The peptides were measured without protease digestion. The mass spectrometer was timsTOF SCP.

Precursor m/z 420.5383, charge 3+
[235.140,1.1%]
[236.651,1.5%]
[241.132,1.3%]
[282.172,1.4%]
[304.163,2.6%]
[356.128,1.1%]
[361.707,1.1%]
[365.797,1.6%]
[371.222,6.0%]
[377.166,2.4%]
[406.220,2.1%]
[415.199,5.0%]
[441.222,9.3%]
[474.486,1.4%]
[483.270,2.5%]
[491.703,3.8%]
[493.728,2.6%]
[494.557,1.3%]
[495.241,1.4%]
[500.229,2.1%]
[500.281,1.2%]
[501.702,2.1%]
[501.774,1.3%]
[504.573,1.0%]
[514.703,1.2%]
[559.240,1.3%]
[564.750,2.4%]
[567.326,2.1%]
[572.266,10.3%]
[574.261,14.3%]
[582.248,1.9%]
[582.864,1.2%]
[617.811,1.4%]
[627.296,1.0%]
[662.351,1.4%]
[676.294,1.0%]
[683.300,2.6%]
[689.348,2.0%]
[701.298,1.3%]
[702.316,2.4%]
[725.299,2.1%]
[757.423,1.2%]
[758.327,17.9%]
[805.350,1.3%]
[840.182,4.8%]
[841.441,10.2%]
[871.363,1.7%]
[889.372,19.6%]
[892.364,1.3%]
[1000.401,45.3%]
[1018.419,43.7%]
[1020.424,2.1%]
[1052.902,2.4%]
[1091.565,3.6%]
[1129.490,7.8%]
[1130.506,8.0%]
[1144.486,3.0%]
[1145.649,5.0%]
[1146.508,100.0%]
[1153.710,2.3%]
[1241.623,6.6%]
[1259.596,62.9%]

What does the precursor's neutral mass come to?
1258.593 Da, i.e. (m/z − 1.00728) × 3.

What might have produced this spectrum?
  IKEMGEMHRE - secure, 99%

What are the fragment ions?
{"y9": 1146.508, "p": 1259.596, "y8-H2O": 1000.401, "y8": 1018.419, "y7": 889.372, "y6": 758.327, "y4": 572.266, "y3": 441.222, "y9-NH3 M+1": 1130.506, "y9-NH3": 1129.490, "y5-H2O": 683.300, "y2": 304.163, "y9-H2O++": 564.750, "y7-H2O": 871.363, "y5": 701.298}

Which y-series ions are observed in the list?
y2, y3, y4, y5, y6, y7, y8 and y9.

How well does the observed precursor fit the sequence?
The m/z should be 420.5339 in theory, so the error is +10.5 ppm.

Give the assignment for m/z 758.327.
Identity of m/z 758.327: y6 - the last 6 residues (GEMHRE), charge 1+.

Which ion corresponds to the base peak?
The signal at m/z 1146.508 is annotated y9: the last 9 residues (KEMGEMHRE), charge 1+.